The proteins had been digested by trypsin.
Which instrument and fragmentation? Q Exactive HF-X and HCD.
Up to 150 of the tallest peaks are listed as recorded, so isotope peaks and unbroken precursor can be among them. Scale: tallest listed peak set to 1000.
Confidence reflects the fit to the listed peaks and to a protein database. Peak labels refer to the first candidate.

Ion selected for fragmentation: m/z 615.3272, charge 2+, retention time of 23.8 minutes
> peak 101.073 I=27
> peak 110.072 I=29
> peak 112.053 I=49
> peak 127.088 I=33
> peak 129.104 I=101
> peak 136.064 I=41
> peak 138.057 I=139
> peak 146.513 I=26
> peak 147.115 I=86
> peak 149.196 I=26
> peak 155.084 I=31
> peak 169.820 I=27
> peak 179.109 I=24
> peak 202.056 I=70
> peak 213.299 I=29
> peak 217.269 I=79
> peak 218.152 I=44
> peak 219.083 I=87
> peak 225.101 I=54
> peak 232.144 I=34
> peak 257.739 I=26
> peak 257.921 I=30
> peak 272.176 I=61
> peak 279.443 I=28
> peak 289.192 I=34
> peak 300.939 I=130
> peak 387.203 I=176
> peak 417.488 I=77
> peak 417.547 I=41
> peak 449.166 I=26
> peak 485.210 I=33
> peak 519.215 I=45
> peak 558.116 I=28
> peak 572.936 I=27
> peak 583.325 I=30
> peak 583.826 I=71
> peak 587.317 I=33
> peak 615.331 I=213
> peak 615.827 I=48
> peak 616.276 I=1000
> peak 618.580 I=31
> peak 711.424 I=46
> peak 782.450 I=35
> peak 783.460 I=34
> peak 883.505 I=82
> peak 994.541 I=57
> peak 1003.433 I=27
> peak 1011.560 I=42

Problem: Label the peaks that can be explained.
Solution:
imm Q: 101.073
imm H: 110.072
y(1)-H2O: 129.104
y(1): 147.115
b(2)-CH4SO: 155.084
y(2): 218.152
b(2): 219.083
y(3): 289.192
b(5): 519.215
precursor-CH4SO++: 583.325
y(7): 711.424
y(8): 782.450
y(8) isotope: 783.460
y(9): 883.505
y(10)-NH3: 994.541
y(10): 1011.560

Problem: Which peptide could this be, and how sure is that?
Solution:
1) AM[Oxidation]QTAATHLAAK	99%

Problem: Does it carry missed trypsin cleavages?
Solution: No missed cleavages.